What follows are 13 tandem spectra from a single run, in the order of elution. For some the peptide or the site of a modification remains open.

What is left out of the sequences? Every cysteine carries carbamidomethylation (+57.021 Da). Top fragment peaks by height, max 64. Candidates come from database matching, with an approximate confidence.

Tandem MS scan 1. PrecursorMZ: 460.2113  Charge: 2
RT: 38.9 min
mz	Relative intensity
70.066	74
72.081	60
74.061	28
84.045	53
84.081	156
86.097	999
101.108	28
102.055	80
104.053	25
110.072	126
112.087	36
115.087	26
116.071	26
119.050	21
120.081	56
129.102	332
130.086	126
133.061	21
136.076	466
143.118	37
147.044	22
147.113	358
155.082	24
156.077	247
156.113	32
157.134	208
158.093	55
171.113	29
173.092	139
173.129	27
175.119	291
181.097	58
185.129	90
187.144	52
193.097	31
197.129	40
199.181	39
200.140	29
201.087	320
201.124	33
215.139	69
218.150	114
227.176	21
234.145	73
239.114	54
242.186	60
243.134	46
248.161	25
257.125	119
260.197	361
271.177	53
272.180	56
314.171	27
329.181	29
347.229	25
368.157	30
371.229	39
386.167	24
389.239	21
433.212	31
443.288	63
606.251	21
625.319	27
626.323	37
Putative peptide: LAEGYETH (0.35)
Measured neutral mass: 918.408 Da
Fragment matches: immonium T (74.06), immonium E-H2O (84.05), immonium L/I (86.10), immonium E (102.06), immonium H (110.07), immonium Y (136.08), y1 (156.08), a2 (157.13), b2 (185.13), y2-H2O (239.11), y2 (257.13), b3 (314.17), y3-H2O (368.16), y3 (386.17), y5 (606.25)

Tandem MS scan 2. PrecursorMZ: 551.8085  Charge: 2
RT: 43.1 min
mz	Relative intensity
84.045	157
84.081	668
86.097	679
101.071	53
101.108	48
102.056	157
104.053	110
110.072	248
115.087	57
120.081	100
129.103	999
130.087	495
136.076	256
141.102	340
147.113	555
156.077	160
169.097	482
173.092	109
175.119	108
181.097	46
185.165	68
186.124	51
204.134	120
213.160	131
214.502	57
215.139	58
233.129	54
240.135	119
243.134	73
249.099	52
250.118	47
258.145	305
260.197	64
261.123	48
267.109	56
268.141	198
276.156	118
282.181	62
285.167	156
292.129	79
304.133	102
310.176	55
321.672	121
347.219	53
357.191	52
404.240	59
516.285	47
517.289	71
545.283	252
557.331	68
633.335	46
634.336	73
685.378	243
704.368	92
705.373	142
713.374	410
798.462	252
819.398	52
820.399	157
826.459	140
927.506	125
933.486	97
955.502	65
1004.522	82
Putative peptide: QRPYPALEK picked at isotope +1 (0.99)
PTMs: none | Molecular formula: C50H80N14O14 | Measured neutral mass: 1101.602 Da (M+1 peak)
Fragment matches: immonium E-H2O (84.05), immonium K-NH3 (84.08), immonium L/I (86.10), a1 (101.07), immonium K (101.11), immonium E (102.06), y1-H2O (129.10), y1-NH3 (130.09), immonium Y (136.08), y1 (147.11), y2-H2O (258.15), b2-NH3 (268.14), y2 (276.16), PAL internal (282.18), b2 (285.17), b5 2+ (321.67), b6 2+ (357.19), a4 (517.29), b4 (545.28), y5 (557.33), a6 (685.38), b6 (713.37), a7 (798.46), b7 (826.46), a8 (927.51), b8 (955.50)

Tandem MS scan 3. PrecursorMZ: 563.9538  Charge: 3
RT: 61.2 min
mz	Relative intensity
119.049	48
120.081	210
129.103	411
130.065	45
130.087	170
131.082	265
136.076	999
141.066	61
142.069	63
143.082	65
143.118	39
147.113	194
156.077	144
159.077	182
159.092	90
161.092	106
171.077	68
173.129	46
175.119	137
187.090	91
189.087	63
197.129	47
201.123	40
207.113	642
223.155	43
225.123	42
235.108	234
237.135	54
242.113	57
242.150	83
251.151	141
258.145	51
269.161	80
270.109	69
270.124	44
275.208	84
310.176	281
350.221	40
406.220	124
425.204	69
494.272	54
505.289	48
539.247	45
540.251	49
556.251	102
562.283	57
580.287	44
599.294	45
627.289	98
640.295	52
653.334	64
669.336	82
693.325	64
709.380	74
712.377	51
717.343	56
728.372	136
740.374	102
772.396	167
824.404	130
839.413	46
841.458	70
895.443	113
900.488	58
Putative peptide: TSTTGLLSHVMN(+0.98)GDKK (0.80)
Measured neutral mass: 1688.840 Da
Fragment matches: y1-H2O (129.10), y1-NH3 (130.09), y1 (147.11), a2 (161.09), b2-H2O (171.08), b2 (189.09), y2 (275.21), y5 (562.28), y6 (693.33)

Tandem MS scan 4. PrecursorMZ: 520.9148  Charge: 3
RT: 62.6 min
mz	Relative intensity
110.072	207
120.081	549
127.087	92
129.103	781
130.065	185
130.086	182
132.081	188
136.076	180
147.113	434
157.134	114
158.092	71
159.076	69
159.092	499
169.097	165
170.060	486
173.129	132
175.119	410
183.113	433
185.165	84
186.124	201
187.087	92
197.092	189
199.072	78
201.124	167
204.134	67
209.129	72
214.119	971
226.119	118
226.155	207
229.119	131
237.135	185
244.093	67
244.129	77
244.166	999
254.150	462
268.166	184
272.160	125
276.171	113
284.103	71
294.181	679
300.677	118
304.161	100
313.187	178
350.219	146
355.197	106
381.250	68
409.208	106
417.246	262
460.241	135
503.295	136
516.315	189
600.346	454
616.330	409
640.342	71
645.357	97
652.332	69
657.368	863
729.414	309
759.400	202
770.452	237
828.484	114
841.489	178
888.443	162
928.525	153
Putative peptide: WNEDKENEVIER (0.90)
PTMs: none | Molecular formula: C66H101N19O25 | Measured neutral mass: 1559.723 Da
Fragment matches: y1-NH3 (158.09), immonium W (159.09), y1 (175.12), y3 2+ (209.13), b2-NH3 (284.10), y2 (304.16), y3 (417.25), y4 (516.32), y5 (645.36), y6 (759.40), y7 (888.44)

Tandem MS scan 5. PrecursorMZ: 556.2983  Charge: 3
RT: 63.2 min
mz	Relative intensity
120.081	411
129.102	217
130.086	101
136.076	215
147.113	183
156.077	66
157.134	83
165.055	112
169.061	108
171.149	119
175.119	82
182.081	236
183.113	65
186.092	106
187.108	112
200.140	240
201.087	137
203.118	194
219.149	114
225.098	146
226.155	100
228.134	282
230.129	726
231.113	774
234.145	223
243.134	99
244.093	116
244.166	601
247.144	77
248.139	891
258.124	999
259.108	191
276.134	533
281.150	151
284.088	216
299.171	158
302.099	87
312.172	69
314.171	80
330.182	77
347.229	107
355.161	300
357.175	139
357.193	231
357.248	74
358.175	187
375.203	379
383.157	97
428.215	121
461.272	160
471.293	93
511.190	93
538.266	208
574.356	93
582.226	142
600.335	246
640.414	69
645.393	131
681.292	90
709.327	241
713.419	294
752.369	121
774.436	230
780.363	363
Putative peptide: VVSHN(+0.98)GNAIEAINISK (0.85) or VVSHNGN(+0.98)AIEAINISK (0.05)
PTMs: deamidation on N5 | Molecular formula: C71H119N21O25 | Measured neutral mass: 1665.873 Da
Fragment matches, taking the likeliest candidate: y1-H2O (129.10), y1-NH3 (130.09), y1 (147.11), a2 (171.15), b4-H2O 2+ (203.12), y2 (234.15), NAI internal (299.17), AIE internal (314.17), y3 (347.23), NAIE internal (428.22), y4 (461.27), b5 (538.27), y5 (574.36), y6 (645.39), b7 (709.33), b15-NH3 2+ (752.37), y7 (774.44), b8 (780.36)

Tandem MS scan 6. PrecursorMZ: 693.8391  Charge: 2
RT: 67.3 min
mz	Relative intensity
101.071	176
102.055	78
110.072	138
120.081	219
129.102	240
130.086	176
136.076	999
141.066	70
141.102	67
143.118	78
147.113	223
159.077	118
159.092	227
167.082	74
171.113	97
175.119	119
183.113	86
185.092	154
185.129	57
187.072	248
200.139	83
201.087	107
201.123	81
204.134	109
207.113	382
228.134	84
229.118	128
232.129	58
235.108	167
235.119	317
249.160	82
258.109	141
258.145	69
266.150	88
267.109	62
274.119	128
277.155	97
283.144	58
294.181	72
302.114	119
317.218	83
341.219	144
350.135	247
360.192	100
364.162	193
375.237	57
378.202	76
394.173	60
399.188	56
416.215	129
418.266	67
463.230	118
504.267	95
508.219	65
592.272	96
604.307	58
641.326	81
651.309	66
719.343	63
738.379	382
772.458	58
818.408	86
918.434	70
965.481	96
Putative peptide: YADWLPHEVEK (0.99)
PTMs: none | Molecular formula: C65H91N15O19 | Measured neutral mass: 1385.664 Da
Fragment matches: immonium E (102.06), immonium H (110.07), y1-H2O (129.10), y1-NH3 (130.09), immonium Y (136.08), y1 (147.11), immonium W (159.09), a2 (207.11), b2 (235.11), y2-H2O (258.15), b3 (350.14), PHE internal (364.16), PHEV internal (463.23), y4 (504.27), PHEVE internal (592.27), y5 (641.33), y6 (738.38)

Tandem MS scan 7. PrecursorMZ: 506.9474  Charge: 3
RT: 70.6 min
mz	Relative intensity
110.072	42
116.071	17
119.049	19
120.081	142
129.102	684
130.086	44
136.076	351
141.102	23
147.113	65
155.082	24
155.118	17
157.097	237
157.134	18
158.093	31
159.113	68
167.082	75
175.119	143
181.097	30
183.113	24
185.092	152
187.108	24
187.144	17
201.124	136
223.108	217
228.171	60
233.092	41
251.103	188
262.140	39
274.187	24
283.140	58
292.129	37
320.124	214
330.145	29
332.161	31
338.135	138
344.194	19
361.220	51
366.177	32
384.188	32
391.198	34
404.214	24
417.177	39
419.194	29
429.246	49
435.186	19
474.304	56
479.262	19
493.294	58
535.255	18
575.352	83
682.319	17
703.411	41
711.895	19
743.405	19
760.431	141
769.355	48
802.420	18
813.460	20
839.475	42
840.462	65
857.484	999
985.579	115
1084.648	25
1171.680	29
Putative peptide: PSYSVKPGQTISVR (0.99)
PTMs: none | Molecular formula: C67H111N19O21 | Measured neutral mass: 1517.820 Da
Fragment matches: immonium Y (136.08), PG internal (155.08), a2 (157.10), y1-NH3 (158.09), SV-CO internal (159.11), b2-H2O (167.08), y1 (175.12), IS-H2O internal (183.11), b2 (185.09), SV internal (187.11), IS internal (201.12), SY-CO internal (223.11), VK internal (228.17), SY-H2O internal (233.09), SY internal (251.10), y2 (274.19), PGQ internal (283.14), SYS-H2O internal (320.12), b3-H2O (330.15), SYS internal (338.14), y3-NH3 (344.19), y3 (361.22), PGQT internal (384.19), b4-H2O (417.18), y8 2+ (429.25), b4 (435.19), y4 (474.30), y9 2+ (493.29), y5 (575.35), y6 (703.41), y7-NH3 (743.41), y7 (760.43), y8-H2O (839.48), y8-NH3 (840.46), y8 (857.48), y9 (985.58), y10 (1084.65), y11 (1171.68)

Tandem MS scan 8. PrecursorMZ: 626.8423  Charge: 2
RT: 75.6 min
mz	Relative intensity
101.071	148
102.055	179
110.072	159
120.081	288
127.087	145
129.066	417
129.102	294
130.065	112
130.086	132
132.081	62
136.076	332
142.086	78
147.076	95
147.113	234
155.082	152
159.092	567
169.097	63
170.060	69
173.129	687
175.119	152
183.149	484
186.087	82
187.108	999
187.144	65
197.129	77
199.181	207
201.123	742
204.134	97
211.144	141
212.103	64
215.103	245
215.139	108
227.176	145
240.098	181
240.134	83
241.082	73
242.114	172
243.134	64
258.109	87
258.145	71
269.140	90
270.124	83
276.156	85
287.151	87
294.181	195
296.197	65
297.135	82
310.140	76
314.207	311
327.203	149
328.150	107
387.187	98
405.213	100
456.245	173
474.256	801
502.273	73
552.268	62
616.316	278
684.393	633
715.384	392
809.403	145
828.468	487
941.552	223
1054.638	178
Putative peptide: DVSGPIPLPTEK (0.85)
PTMs: none | Molecular formula: C56H93N13O19 | Measured neutral mass: 1251.670 Da
Fragment matches: immonium E (102.06), y1-H2O (129.10), y1-NH3 (130.09), y1 (147.11), a2 (187.11), b2 (215.10), SGP internal (242.11), y2-H2O (258.15), y2 (276.16), PTE-H2O internal (310.14), PTE internal (328.15), y4-H2O (456.25), y4 (474.26), y6 (684.39)

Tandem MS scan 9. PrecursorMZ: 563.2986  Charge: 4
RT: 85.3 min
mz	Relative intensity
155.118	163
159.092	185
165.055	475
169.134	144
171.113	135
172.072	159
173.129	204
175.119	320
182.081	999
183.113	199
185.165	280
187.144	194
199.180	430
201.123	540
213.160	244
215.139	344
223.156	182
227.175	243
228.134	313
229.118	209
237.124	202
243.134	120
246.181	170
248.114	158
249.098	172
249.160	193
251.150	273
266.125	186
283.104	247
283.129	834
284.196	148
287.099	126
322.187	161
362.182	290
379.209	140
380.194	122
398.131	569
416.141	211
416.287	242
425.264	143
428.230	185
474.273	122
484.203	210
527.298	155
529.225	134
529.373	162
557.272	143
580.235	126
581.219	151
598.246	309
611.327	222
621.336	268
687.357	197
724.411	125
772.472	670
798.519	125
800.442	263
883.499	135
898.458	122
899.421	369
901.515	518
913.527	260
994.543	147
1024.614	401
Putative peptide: HIEIQIVGDSYGNVIHLGER picked at isotope +1 (0.90)
PTMs: none | Molecular formula: C99H157N29O31 | Measured neutral mass: 2249.165 Da (M+1 peak)
Fragment matches: y1 (175.12), a2 (223.16), b2 (251.15), b3-H2O (362.18), b3 (380.19), y4 (474.27), y5 (611.33), b5 (621.34), y6 (724.41), y9 (994.54)

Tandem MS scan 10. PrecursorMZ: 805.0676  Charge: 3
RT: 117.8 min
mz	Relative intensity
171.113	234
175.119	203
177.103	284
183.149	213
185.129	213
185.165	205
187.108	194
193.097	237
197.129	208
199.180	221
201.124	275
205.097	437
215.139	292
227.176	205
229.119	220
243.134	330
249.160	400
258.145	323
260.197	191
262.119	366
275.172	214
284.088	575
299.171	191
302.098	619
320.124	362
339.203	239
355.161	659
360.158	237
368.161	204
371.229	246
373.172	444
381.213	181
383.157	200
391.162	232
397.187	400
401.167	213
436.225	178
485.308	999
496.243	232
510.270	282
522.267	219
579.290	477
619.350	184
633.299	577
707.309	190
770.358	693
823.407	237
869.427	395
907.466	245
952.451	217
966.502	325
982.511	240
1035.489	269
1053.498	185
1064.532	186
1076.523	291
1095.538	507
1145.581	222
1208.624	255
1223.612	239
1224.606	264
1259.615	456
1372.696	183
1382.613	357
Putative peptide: IGFGYIGFDALNYIVHHDSFK (0.99)
PTMs: none | Molecular formula: C116H161N27O30 | Measured neutral mass: 2412.181 Da
Fragment matches: b2 (171.11), y3 (381.21), y4 (496.24), y5 (633.30), y6 (770.36), y7 (869.43), b9-H2O (952.45), y8 (982.51), y9 (1145.58), y10 (1259.62), y11 (1372.70)

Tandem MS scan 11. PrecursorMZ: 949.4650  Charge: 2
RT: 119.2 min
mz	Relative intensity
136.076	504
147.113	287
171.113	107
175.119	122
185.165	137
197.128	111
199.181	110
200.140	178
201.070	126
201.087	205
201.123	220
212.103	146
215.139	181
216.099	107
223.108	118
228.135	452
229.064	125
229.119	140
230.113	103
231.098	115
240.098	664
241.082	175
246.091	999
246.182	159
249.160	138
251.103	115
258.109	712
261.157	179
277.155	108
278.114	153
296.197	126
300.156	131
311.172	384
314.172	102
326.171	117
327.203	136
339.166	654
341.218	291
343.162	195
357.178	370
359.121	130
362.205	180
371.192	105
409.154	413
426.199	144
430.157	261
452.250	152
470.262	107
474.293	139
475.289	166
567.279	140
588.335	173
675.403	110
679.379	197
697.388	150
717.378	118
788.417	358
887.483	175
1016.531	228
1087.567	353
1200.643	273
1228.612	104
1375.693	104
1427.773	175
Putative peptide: MNYLFDFYQSLLTNK picked at isotope +1 (0.99)
PTMs: none | Molecular formula: C89H129N19O25S | Measured neutral mass: 1896.915 Da (M+1 peak)
Fragment matches: immonium Y (136.08), y1 (147.11), b2-NH3 (229.06), b2 (246.09), y2 (261.16), y3 (362.21), b3 (409.15), y4 (475.29), y6 (675.40), y10 (1228.61), y11 (1375.69)

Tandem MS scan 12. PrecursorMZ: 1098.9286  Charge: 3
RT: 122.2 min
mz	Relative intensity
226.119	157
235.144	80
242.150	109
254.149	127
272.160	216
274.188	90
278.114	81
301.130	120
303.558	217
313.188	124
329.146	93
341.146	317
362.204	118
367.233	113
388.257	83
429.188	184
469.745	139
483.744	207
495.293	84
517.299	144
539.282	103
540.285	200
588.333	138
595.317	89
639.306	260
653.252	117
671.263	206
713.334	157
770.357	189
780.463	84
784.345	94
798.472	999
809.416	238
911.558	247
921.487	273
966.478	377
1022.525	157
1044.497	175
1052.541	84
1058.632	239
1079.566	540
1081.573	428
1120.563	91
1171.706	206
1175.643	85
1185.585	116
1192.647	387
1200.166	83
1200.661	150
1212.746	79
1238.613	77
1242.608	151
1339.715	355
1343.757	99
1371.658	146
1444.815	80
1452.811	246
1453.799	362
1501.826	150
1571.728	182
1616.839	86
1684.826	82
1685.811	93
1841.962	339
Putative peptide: YHQVGQGPVLIFIPGANGTGN(+0.98)IFLPLAEQLK picked at isotope +2 (0.90)
PTMs: deamidation on N21 | Molecular formula: C154H238N38O42 | Measured neutral mass: 3293.764 Da (M+2 peak)
Fragment matches: PGA internal (226.12), QL internal (242.15), GPV internal (254.15), b2 (301.13), AEQ internal (329.15), GPVL internal (367.23), y3 (388.26), b3 (429.19), b9 2+ (483.74), y4 (517.30), PLAEQ internal (539.28), b10 2+ (540.29), y5 (588.33), b6 (713.33), b7 (770.36), y7-H2O (780.46), y7 (798.47), y8 (911.56), b9 (966.48), b21-H2O 2+ (1052.54), y9 (1058.63), b10 (1079.57), y10 (1171.71), b11 (1192.65), b12 (1339.72), y12 (1343.76), y13 (1444.82), b13 (1452.81), y14 (1501.83)

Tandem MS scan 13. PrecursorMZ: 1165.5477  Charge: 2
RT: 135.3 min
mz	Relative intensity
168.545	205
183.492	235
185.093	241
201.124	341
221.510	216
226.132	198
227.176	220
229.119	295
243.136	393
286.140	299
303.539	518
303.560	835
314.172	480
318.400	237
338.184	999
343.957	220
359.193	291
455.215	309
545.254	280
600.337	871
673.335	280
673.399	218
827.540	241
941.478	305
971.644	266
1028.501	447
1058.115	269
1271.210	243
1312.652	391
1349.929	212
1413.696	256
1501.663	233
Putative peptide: unknown
Measured neutral mass: 2329.081 Da

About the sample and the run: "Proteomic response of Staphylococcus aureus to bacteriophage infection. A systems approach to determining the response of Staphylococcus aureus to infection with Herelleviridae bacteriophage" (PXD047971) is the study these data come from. Species sampled: Staphylococcus aureus. The sample: strain: SA191REV (sequence type 239); material: cells; medium: LB. Protease: trypsin. Acquisition instrument: Q Exactive HF.